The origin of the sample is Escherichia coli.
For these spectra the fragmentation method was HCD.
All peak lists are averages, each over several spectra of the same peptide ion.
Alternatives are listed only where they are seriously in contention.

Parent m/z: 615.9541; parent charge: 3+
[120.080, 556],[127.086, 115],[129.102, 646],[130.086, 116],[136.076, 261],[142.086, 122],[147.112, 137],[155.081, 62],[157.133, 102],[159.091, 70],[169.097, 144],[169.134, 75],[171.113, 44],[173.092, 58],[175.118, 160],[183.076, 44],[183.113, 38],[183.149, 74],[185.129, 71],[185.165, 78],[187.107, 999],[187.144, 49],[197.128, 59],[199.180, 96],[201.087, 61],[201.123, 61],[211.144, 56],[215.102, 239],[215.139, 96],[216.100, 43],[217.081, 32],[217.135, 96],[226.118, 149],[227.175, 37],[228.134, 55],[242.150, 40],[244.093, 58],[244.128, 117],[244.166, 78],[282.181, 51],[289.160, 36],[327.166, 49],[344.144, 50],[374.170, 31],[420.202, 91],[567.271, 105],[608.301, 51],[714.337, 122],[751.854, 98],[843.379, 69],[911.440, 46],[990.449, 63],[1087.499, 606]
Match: DVEATDKPFEFFMNR
Certainty: almost certain, 99%
Modified residues: none; Elemental formula: C83H120N20O26S; Matched intensity: 53%; Cleavages seen: 11 of 14; Source protein: Heme chaperone HemW (hemW, P52062); Location: 301-315
Peaks accounted for: [(175.118, "y1"), (289.160, "y2"), (420.202, "y3"), (567.271, "y4"), (714.337, "y5"), (843.379, "y6"), (990.449, "y7"), (1087.499, "y8"), (608.301, "y9^2"), (751.854, "y12^2"), (215.102, "b2"), (344.144, "b3"), (187.107, "a2"), (155.081, "int(AT-H2O)"), (173.092, "int(AT)"), (183.076, "int(EA-H2O)"), (201.087, "int(EA)"), (217.081, "int(TD)"), (244.128, "int(DK)"), (374.170, "int(PFE)"), (120.080, "Imm-F")]